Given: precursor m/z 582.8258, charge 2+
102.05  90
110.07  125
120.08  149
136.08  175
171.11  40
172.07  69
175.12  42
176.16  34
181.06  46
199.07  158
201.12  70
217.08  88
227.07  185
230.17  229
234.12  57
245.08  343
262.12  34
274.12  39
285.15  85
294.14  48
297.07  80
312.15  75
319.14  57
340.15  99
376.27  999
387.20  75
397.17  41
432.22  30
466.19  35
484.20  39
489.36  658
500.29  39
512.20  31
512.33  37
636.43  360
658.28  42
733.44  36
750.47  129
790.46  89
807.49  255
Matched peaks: 376.27 y1 +K[TMT6plex], 489.36 y2 +I, 636.43 y3 +F, 750.47 y4 +N, 807.49 y5 +G, 245.08 b2 +ED, 733.44 y4-NH3, 790.46 y5-NH3, 227.07 b2-H2O, 340.15 b3-H2O, 397.17 b4-H2O, 512.20 b5-NH3, 658.28 b6-H2O, 102.05 a1, 217.08 a2, 171.11 LG internal, 172.07 GN internal, 234.12 NF-CO internal, 262.12 NF internal, 285.15 LGN internal, 319.14 GNF internal, 432.22 LGNF internal, 120.08 immonium F, 230.17 tag ion
Proposed peptides:
1. EDLGNFIK[TMT6plex]: 0.99
Elemental formula: C50[13C]4H86N11[15N]O16 | Calculated monoisotopic mass: 1163.6389 Da | Intensity explained: 79% | Cleavages seen: 6 of 7 | Protein: Dynein heavy chain, cytoplasmic (NEMVEDRAFT_v1g241316, A7RXA1) | Species: Nematostella vectensis | Observed mass: 1163.637 Da

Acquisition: The sample comes from Nematostella vectensis. Sample conditions: material: decellularized mesoglea (extracellular matrix). Enzyme used for proteolysis: trypsin. Spectra were acquired on Q Exactive.